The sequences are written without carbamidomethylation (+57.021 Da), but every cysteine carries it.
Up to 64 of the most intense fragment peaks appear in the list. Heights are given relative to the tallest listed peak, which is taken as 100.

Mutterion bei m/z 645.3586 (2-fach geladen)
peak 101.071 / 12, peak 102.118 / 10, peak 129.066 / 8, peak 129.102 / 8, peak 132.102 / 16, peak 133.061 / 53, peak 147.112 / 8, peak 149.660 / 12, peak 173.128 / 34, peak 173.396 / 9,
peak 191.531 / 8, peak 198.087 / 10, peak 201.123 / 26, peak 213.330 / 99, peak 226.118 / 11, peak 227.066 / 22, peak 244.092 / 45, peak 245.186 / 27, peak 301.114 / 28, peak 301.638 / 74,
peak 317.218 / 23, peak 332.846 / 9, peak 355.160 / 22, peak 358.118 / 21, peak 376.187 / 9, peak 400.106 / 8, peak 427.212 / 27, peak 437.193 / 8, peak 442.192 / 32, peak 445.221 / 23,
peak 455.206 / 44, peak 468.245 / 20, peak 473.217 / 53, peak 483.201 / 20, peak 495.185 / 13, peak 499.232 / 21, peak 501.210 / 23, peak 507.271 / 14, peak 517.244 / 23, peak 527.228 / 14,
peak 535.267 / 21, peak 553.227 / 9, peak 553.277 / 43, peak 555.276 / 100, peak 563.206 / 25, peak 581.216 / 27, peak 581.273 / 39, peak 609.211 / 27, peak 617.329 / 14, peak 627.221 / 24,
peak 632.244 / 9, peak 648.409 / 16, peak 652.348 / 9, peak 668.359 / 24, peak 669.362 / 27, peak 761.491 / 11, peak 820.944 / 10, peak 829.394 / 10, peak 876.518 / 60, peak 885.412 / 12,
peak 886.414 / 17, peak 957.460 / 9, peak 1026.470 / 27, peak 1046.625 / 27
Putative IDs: {"DQGIDLFAIGIK": "very strong"}
Mods: none | Calculated monoisotopic mass: 1288.7027 Da | Share of listed intensity explained: 17% | Species: Xenopus laevis | Measured neutral mass: 1288.703 Da
Annotation: 101.071 is imm. Q; 129.102 is y1-18; 147.112 is y1; 227.066 is b2-17; 244.092 is b2; 301.114 is b3; 317.218 is y3; 648.409 is y6; 761.491 is y7; 876.518 is y8; 1046.625 is y10

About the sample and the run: Sample: Xenopus laevis. Stage NF60 calvaria cleaned with collagenase/trypsin and dried, chondroitinase-treated, then extracted sequentially with 4 M guanidine (E1) and 0.5 M EDTA (E2). SP3 cleanup and trypsin digestion, reversed-phase nanoLC on UltiMate 3000 with Q Exactive HF-X, HCD. The sample: material: calvaria bone (frontoparietal); time: stage NF60 (metamorphic tadpole). Proteolytic enzyme: trypsin. Analysis was carried out on Q Exactive HF-X. Fragments with a clear isotope pattern were recalculated as singly charged ions.